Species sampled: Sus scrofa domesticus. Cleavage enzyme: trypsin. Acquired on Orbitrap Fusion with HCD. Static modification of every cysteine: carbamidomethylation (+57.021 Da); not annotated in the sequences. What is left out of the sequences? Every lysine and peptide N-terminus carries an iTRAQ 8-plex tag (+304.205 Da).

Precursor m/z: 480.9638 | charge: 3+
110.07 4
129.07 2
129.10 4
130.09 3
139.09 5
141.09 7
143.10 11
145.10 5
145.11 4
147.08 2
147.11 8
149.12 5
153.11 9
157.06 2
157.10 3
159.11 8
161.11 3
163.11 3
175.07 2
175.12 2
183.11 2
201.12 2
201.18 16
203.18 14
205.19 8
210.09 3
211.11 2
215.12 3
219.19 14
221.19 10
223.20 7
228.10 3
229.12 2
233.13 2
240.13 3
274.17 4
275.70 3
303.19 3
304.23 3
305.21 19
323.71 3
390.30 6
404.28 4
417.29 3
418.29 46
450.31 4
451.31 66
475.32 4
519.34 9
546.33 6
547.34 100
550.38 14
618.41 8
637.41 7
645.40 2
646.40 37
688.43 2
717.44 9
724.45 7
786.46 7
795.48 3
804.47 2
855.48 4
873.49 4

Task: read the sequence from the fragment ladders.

The precursor appears at m/z 480.9638 with charge 3+; its neutral mass is 1439.870 Da.

Reading from the C-terminal end, the y series starts at water plus a proton (19.018):
y1 451.31: +432.29 = K(+304.21)
y2 550.38: +99.07 = V
y3 637.41: +87.03 = S
y4 724.45: +87.04 = S
y5 795.48: +71.03 = A
The whole peptide (MH+) lies 645.40 above the last y ion, matching an unread stretch

Here is the b series, read from the N-terminus and starting from a proton (1.007):
b1 418.29: +417.28 = L/I with the terminal +304.21
b2 547.34: +129.05 = E
b3 646.40: +99.06 = V
b4 717.44: +71.04 = A
b5 804.47: +87.03 = S
Step from the last b ion to MH+ less water: 618.40 = a gap that fits K(+304.21) + W (order open)

The matching sequence is IEVASSVK, which has a calculated mass of 1439.881 Da. The masses do not tell L from I, so that choice is not read from the ladders.

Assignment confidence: 99%
Fragment annotation:
b2 547.34
y1 451.31
b1 418.29
b3 646.40
y2 550.38
b4 717.44
a2 519.34
a3 618.41
b5-H2O 786.46
y3 637.41
y4 724.45
a1 390.30
b6-H2O 873.49
y5 795.48
y2²⁺ 275.70
internal SS-H2O 157.06
b5 804.47
internal SS-CO 147.08
internal EV 229.12
internal SS 175.07
internal EV-H2O 211.11